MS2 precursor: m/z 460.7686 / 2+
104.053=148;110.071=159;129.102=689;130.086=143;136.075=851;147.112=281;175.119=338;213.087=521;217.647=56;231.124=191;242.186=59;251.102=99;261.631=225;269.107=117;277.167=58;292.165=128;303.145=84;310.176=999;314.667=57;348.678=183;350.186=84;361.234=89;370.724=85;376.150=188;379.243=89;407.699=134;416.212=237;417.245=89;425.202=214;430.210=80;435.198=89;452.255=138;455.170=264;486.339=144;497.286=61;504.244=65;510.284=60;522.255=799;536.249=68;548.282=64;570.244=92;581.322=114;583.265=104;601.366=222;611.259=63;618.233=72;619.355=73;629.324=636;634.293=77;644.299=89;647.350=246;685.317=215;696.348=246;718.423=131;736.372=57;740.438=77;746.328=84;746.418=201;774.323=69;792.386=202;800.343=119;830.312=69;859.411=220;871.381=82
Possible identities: {"YRDIVVR": "99%"}
Modifications: none
Precursor error: -1.4 ppm
Share of listed intensity explained: 23%
Bonds covered: 5 of 6
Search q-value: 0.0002
Taxon: Homo sapiens
Neutral mass: 919.523 Da
Residues the ladder does not order: Y1-R2
Identified fragments: y1 at 175.119, y4 at 486.339, y5 at 601.366, b3 at 435.198, b4 at 548.282, b5 at 647.350, b6 at 746.418, y6-NH3 at 740.438, y6-NH3 2+ at 370.724, b2-NH3 at 303.145, a5 at 619.355, a6 at 718.423, prec-NH3 2+ at 452.255, imm(Y) at 136.075
Probably co-isolated: LKHMADYPDYK, 3+, precursor 460.89. Ions: y1 at 147.112, b2 at 242.186, y2 at 310.176, b3 at 379.243, y3 at 425.202, b4 at 510.284, y4 at 522.255, b5 at 581.322, y5 at 685.317, b6 at 696.348, y6 at 800.343, b7 at 859.411, y7 at 871.381

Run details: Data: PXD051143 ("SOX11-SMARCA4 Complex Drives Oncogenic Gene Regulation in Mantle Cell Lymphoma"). Species sampled: Homo sapiens. Conditions of this sample: strain: JVM2; material: nuclear protein extract; genotype: BioID2-SOX11 fusion; treatment: doxycycline 0.1 ug/mL and biotin 50 uM; time: 24 h; extract: streptavidin pull-down of biotinylated proteins. Digestion: trypsin. Spectra were recorded on Orbitrap Fusion Lumos using HCD fragmentation.